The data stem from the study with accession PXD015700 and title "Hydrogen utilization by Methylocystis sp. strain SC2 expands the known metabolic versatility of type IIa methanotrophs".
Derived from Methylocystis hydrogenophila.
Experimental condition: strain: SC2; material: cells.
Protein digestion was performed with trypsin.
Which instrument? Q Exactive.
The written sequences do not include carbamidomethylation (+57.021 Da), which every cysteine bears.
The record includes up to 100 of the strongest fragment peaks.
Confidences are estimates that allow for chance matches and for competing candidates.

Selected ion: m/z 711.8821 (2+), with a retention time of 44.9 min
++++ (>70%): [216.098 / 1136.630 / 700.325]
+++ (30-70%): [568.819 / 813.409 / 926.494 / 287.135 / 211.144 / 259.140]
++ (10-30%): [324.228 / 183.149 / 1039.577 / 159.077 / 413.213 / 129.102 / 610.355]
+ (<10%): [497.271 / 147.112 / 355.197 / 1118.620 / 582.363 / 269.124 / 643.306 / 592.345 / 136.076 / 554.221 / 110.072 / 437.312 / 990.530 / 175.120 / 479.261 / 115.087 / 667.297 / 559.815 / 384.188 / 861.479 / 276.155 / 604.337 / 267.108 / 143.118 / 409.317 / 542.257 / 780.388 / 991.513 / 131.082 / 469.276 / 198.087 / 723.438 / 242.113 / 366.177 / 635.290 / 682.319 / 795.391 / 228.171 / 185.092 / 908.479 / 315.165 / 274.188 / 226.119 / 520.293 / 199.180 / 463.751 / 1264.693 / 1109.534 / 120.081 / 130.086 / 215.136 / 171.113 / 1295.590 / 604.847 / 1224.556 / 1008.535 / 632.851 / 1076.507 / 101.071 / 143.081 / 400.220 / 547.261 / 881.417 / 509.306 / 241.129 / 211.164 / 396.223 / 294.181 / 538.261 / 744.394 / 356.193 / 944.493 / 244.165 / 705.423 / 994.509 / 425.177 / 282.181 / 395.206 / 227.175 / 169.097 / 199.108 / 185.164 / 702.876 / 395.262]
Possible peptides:
  TGGAPLLIGTEHEK: 99%
Formula: C62H103N17O21 | Calculated monoisotopic mass: 1421.7514 Da | Error: -1.3 ppm | Matched intensity: 87% | Neutral mass: 1421.750 Da
Interpreted peaks: 147.112 y1, 276.155 y2, 413.213 y3, 542.257 y4, 643.306 y5, 700.325 y6, 813.409 y7, 926.494 y8, 463.751 y8^2, 1039.577 y9, 520.293 y9^2, 1136.630 y10, 568.819 y10^2, 604.337 y11^2, 1264.693 y12, 632.851 y12^2, 159.077 b2, 216.098 b3, 287.135 b4, 384.188 b5, 497.271 b6, 610.355 b7, 723.438 b8, 129.102 y1-H2O, 130.086 y1-NH3, 395.206 y3-H2O, 682.319 y6-H2O, 795.391 y7-H2O, 908.479 y8-H2O, 1118.620 y10-H2O, 559.815 y10-H2O^2, 198.087 b3-H2O, 269.124 b4-H2O, 366.177 b5-H2O, 479.261 b6-H2O, 592.345 b7-H2O, 705.423 b8-H2O, 131.082 a2, 259.140 a4, 356.193 a5, 469.276 a6, 582.363 a7, 702.876 precursor-H2O^2, 143.118 int. IG-CO, 169.097 int. AP, 171.113 int. IG, 183.149 int. PL-CO, 199.180 int. LL-CO, 211.144 int. PL, 226.119 int. GAP, 227.175 int. LL, 267.108 int. EH, 282.181 int. APL, 324.228 int. PLL, 395.262 int. APLL, 425.177 int. GTEH, 437.312 int. PLLI, 110.072 imm. H